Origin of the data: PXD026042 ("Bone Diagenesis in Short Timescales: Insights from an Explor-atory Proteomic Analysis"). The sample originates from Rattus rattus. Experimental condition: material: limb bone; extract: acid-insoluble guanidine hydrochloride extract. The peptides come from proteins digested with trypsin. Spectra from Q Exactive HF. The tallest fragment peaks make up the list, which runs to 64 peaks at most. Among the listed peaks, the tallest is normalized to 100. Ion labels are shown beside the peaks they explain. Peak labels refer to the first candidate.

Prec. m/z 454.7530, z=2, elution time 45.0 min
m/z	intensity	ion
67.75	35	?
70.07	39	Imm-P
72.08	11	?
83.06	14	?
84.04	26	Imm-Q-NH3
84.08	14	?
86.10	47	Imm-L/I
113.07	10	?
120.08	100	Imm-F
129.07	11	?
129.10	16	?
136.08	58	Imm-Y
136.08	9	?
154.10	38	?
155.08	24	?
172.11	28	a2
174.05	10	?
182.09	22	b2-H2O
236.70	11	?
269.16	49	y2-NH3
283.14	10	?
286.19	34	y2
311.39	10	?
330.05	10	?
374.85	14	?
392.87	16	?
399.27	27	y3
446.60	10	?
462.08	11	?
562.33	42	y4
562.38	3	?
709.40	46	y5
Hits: {"QAFYIPR(me)": "highly likely"}
Mods: methylation on R7
Formula: C44H65N11O10
Calculated mass: 907.4916 Da
Intensity explained: 64%
Bond coverage: 4 of 6
Source protein: Osteomodulin (Omd, Q9Z1S7)
Residues: 294-300
Precursor neutral mass: 907.491 Da
Order not fixed by the main ion series: Q1-A2, P6-R7